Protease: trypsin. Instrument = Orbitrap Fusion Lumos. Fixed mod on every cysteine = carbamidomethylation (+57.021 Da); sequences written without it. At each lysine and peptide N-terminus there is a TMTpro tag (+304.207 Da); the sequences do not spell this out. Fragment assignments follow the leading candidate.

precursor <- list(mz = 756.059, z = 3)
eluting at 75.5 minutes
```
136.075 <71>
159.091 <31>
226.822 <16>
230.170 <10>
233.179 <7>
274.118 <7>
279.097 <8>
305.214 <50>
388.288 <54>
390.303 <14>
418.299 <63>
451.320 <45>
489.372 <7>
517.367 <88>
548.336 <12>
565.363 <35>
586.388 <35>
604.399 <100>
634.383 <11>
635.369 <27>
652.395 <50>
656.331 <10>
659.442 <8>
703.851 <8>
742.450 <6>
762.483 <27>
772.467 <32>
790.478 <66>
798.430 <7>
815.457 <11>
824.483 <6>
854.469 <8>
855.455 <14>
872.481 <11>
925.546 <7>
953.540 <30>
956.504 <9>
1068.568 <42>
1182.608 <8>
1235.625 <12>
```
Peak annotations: y(1) +K = 451.320, y(2) +N = 565.363, y(3) +S = 652.395, y(4) +Y = 815.457, y(5) +G = 872.481, b(1) +L = 418.299, b(2) +V = 517.367, b(3) +S = 604.399, b(4) +W = 790.478, b(5) +Y = 953.540, b(6) +D = 1068.568, b(7) +N = 1182.608, y(2)-NH3 = 548.336, y(3)-H2O = 634.383, y(3)-NH3 = 635.369, y(4)-NH3 = 798.430, y(5)-H2O = 854.469, y(5)-NH3 = 855.455, b(3)-H2O = 586.388, b(4)-H2O = 772.467, a(1) = 390.303, a(2) = 489.372, a(4) = 762.483, a(5) = 925.546, internal SW = 274.118, internal YD = 279.097, Y immonium = 136.075, W immonium = 159.091, cleaved tag = 305.214
Possible sequences:
1) LVSWYDNET[Dehydrated]GYSNK, moderate
2) LVSWYDNE[Dehydrated]TGYSNK, very low
Localization is not certain.